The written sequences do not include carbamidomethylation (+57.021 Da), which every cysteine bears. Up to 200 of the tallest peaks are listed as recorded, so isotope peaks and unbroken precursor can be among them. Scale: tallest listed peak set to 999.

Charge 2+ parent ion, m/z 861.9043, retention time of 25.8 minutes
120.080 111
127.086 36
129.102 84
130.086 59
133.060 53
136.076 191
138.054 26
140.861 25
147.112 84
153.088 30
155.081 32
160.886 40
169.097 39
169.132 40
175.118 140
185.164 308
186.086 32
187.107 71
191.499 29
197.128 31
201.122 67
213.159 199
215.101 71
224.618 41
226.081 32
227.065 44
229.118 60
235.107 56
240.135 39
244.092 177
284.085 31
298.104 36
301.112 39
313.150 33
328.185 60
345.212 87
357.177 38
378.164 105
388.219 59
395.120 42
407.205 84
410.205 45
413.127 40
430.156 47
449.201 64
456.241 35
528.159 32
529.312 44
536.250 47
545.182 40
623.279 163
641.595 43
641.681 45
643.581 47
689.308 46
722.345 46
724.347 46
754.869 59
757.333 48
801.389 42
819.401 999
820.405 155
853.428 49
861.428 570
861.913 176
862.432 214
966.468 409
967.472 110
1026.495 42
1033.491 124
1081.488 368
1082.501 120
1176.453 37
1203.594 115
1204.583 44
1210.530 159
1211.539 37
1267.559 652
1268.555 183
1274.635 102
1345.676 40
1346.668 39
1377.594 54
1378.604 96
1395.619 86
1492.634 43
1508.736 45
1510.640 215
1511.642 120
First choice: VLDQGEDFPVSEMTR
How sure: 0.99
Other candidates: nothing close
Mods: none | Chemical formula: C73H115N19O27S | Calculated mass: 1721.7931 Da | Share of listed intensity explained: 63% | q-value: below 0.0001 | Observed mass: 1721.794 Da | Stretches of unproven order: V1-L2, M13-T14
Annotation: 120.080 [immonium F], 169.097 [VS-H2O internal], 169.132 [PV-CO internal], 175.118 [y(1)], 185.164 [a(2)], 186.086 [QG internal], 187.107 [VS internal], 197.128 [PV internal], 201.122 [LD-CO internal], 213.159 [b(2)], 229.118 [LD internal], 244.092 [DQ internal], 301.112 [DQG internal], 328.185 [b(3)], 357.177 [LDQ internal], 407.205 [y(3)], 410.205 [y(7)(2+)], 430.156 [DQGE internal], 456.241 [b(4)], 536.250 [y(4)], 623.279 [y(5)], 689.308 [y(12)-H2O(2+)], 722.345 [y(6)], 757.333 [b(7)], 801.389 [y(7)-H2O], 819.401 [y(7)], 820.405 [y(7) M+1], 966.468 [y(8)], 967.472 [y(8) M+1], 1081.488 [y(9)], 1082.501 [y(9) M+1], 1210.530 [y(10)], 1211.539 [y(10) M+1], 1267.559 [y(11)], 1268.555 [y(11) M+1], 1377.594 [y(12)-H2O], 1378.604 [y(12)-NH3], 1395.619 [y(12)], 1492.634 [y(13)-H2O], 1510.640 [y(13)], 1511.642 [y(13) M+1]

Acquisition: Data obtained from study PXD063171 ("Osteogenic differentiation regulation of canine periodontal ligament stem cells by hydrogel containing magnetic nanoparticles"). The sample was obtained from Canis lupus lupus. Proteins extracted in urea/TEAB with protease inhibitor (EasyPep kit), reduced with TCEP, alkylated with iodoacetamide, digested 3 h, cleaned up, dried and resuspended in 0.1% formic acid; analysed on a Q Exactive. The sample: material: periodontal ligament stem cells. enzyme=trypsin. Data were collected on Q Exactive.